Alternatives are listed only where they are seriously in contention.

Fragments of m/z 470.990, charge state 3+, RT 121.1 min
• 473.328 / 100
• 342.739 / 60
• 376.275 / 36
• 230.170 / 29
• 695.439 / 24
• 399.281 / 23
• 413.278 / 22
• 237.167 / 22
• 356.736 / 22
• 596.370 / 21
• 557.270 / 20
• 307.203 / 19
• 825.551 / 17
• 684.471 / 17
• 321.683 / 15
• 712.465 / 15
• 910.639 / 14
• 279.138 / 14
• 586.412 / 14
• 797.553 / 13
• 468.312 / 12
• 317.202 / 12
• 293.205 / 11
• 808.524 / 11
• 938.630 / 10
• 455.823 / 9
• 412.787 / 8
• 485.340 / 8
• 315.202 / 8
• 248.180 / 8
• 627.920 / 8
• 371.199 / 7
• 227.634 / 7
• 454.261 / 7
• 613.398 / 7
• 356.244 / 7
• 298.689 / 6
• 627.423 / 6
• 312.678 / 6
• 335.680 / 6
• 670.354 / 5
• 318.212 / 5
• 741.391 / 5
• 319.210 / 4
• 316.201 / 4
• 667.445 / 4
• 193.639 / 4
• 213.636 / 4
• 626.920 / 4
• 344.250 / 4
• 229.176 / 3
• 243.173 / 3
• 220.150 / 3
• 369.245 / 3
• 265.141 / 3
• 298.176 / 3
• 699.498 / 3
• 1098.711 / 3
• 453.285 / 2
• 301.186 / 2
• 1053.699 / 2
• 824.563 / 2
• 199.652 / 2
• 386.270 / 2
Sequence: [TMT6plex]-RVQVILPK[TMT6plex]
Match probability: 99%
Modified residues: a TMT 6/10/11-plex tag on the N-terminus and a TMT 6/10/11-plex tag on K8
Molecular formula: C60[13C]8H121N15[15N]2O14
Calculated mass: 1409.9488 Da
Matched intensity: 59%
Bonds covered: 7 of 7
Taxon: Homo sapiens
Observed mass: 1409.948 Da
Stretches of unproven order: none
Peak labels: 376.28 (y1) | 473.33 (y2) | 237.17 (y2++) | 586.41 (y3) | 699.50 (y4) | 386.27 (b1) | 193.64 (b1++) | 485.34 (b2) | 243.17 (b2++) | 613.40 (b3) | 307.20 (b3++) | 712.47 (b4) | 356.74 (b4++) | 825.55 (b5) | 413.28 (b5++) | 938.63 (b6) | 468.31 (b2-NH3) | 596.37 (b3-NH3) | 298.69 (b3-NH3++) | 695.44 (b4-NH3) | 808.52 (b5-NH3) | 684.47 (a4) | 797.55 (a5) | 910.64 (a6) | 230.17 (tag ion)

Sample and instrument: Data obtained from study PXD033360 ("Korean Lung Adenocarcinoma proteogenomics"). The sample was obtained from Homo sapiens. Digestion enzyme: trypsin. The instrument was Q Exactive, and the fragmentation method was HCD.